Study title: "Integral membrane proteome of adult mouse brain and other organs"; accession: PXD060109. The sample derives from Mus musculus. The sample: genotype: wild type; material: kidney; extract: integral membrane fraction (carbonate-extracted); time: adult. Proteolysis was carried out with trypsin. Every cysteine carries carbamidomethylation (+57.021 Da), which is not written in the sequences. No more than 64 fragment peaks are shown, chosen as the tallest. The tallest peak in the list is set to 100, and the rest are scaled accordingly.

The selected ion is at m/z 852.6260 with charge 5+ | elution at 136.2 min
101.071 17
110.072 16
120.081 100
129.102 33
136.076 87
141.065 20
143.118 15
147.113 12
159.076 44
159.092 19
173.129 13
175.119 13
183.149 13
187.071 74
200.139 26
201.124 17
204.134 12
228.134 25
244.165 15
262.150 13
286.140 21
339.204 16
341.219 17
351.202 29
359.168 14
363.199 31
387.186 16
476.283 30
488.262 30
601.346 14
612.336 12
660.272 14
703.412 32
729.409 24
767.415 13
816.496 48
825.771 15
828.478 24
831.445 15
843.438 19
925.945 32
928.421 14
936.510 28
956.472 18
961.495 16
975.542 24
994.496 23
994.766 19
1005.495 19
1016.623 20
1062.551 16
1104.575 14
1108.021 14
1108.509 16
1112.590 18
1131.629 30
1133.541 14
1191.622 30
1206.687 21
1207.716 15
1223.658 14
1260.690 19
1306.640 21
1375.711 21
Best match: GEVTFEDVKQIFGQTTIHQHIPFNWDSEFVQLHFGK
Estimated probability: 90%
Competing matches: -
Mods: none
Elemental formula: C198H284N50O56
Calculated mass: 4258.0912 Da
Matched intensity: 49%
Bond coverage: 17 of 35
Residues whose order the peaks leave open: G1-E2, F5-K9, I11-I21, P22-W25
Annotated peaks: 120.081 (Imm-F), 187.071 (b2), 159.076 (a2), 129.102 (y1-H2O), 925.945 (y15++), 1191.622 (y10), 488.262 (y4), 351.202 (y3), 200.139 (int. VQ-CO), 228.134 (int. VQ), 729.409 (y6), 828.478 (y7), 975.542 (y8), 286.140 (b3), 1306.640 (y11), 1005.495 (b9), 159.092 (Imm-W), 201.124 (int. VT), 341.219 (int. VQL), 101.071 (Imm-Q), 387.186 (b4), 110.072 (Imm-H), 601.346 (y5), 1133.541 (b10), 1104.575 (y9), 173.129 (int. VT-CO), 147.113 (y1), 204.134 (y2)